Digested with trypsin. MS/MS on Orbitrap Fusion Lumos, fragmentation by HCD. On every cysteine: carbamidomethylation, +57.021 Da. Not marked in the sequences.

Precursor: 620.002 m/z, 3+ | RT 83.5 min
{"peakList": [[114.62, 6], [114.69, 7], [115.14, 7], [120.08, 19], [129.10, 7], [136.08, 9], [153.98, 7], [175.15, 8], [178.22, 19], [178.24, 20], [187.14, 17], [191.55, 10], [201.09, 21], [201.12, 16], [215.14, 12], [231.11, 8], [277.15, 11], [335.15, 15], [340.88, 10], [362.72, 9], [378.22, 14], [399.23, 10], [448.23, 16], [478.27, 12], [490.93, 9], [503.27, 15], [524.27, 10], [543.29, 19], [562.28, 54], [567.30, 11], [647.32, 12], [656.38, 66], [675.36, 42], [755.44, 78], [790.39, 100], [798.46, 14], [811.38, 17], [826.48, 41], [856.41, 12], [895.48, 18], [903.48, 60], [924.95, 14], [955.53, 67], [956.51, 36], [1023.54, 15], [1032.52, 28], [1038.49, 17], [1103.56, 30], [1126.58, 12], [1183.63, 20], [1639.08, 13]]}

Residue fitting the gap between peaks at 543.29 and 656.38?
Gap 113.09: leucine or isoleucine (L/I), residue mass 113.08.

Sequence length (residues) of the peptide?
Number of residues: 16.

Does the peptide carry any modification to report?
No, none to report.

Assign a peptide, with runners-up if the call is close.
TRDGLLVAELDLNLCR [high]

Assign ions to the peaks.
201.09 internal-AE, 335.15 y2, 378.22 b7++, 399.23 internal-DGLL, 448.23 y3, 478.27 b9++, 543.29 b5, 562.28 y4, 656.38 b6, 675.36 y5, 755.44 b7, 790.39 y6, 826.48 b8, 903.48 y7, 955.53 b9, 1032.52 y8, 1103.56 y9, 1183.63 b11